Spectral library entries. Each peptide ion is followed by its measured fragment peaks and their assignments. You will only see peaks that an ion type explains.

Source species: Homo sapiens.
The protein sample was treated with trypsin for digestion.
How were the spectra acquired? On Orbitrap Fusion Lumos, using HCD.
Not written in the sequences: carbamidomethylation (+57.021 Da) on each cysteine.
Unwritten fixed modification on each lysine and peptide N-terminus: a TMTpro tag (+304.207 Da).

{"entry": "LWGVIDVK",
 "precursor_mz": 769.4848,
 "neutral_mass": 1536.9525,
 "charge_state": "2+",
 "ions": [[305.214, 294, "cleaved tag"], [390.303, 287, "a1"], [418.299, 999, "b1"], [451.320, 489, "y1"], [550.388, 751, "y2"], [576.382, 87, "a2"], [604.378, 341, "b2"], [661.399, 388, "b3"], [665.415, 484, "y3"], [732.473, 148, "a4"], [760.468, 592, "b4"], [778.499, 409, "y4"], [873.552, 356, "b5"], [877.568, 127, "y5"], [934.589, 408, "y6"], [988.579, 768, "b6"], [1087.647, 293, "b7"], [1120.668, 615, "y7"]]}
Match confidence: secure

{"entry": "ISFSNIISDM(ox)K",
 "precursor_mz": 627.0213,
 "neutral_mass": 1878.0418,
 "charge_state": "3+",
 "ions": [[120.081, 113, "imm F"], [202.082, 43, "int SN"], [267.682, 41, "y2-CH4SO(2+)"], [299.681, 65, "y2(2+)"], [305.214, 61, "cleaved tag"], [418.298, 155, "b1"], [451.320, 231, "y1"], [487.320, 69, "b2-H2O"], [505.331, 164, "b2"], [534.357, 124, "y2-CH4SO"], [598.355, 115, "y2"], [649.384, 81, "y3-CH4SO"], [652.399, 175, "b3"], [713.382, 84, "y3"], [721.420, 129, "b4-H2O"], [736.416, 359, "y4-CH4SO"], [739.431, 153, "b4"], [800.414, 356, "y4"], [825.479, 67, "a5"], [835.464, 114, "b5-H2O"], [849.500, 73, "y5-CH4SO"], [853.473, 999, "b5"], [913.498, 84, "y5"], [938.563, 71, "a6"], [966.557, 317, "b6"]]}
Match confidence: secure

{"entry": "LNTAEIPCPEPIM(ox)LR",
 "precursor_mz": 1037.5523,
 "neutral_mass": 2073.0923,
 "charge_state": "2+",
 "ions": [[175.119, 54, "y1"], [390.303, 73, "a1"], [418.298, 162, "b1"], [532.341, 79, "b2"], [581.376, 124, "y5-CH4SO"], [605.393, 34, "a3"], [633.389, 64, "b3"], [645.374, 73, "y5"], [704.425, 81, "b4"], [807.471, 39, "y7-CH4SO"], [833.468, 346, "b5"], [918.555, 35, "a6"], [946.552, 347, "b6"], [1005.553, 999, "precursor-CH4SO(2+)"], [1029.039, 39, "precursor-NH3(2+)"], [1064.554, 424, "y9-CH4SO"], [1128.552, 155, "y9"], [1177.636, 106, "y10-CH4SO"], [1241.634, 43, "y10"], [1306.683, 66, "y11-CH4SO"], [1377.716, 56, "y12-CH4SO"], [1429.730, 69, "b10"], [1441.715, 40, "y12"], [1478.764, 64, "y13-CH4SO"], [1592.808, 133, "y14-CH4SO"]]}
Match confidence: secure